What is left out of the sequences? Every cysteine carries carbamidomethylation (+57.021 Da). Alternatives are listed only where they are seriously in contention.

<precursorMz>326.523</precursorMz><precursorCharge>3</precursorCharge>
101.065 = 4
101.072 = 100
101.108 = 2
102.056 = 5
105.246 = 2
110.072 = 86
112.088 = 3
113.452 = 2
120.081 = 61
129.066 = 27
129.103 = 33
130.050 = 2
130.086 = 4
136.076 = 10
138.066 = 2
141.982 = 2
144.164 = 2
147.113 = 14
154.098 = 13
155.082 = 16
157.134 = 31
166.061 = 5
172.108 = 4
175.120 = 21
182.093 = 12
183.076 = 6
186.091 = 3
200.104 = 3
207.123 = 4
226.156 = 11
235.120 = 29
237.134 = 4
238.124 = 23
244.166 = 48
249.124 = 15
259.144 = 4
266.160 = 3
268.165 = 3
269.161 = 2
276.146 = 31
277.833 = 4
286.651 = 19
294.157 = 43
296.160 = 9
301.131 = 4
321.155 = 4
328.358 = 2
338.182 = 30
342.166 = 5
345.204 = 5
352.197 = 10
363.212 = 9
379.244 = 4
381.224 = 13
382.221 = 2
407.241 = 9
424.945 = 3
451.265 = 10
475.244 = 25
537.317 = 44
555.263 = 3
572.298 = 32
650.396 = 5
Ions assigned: 147.11 (y1), 244.17 (y2), 381.22 (y3), 537.32 (y5), 269.16 (y5++), 650.40 (y6), 129.07 (b2), 129.10 (y1-H2O), 130.09 (y1-NH3), 226.16 (y2-H2O), 363.21 (y3-H2O), 101.07 (a2), 294.16 (internal GVH), 407.24 (internal IGVH), 101.11 (imm. K), 110.07 (imm. H)
Candidates:
1. GAQAIGVHPK [firm, 98%]
Formula: C43H72N14O12
Share of listed intensity explained: 48%
Bond coverage: 6 of 9
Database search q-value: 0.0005
Neutral mass: 976.547 Da
Order not shown by the fragments: G1-A2, Q3-A4, G6-V7

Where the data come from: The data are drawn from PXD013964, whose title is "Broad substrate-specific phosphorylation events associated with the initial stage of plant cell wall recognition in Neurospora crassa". The sample is from Neurospora crassa. Conditions of this sample: strain: FGSC 2489; genotype: wild type; medium: Vogel's salts, pre-grown on 2% sucrose; treatment: D-xylose; dose: 2 mM; time: 2 minute. Proteolytic enzyme: trypsin. The spectra were recorded on Q Exactive.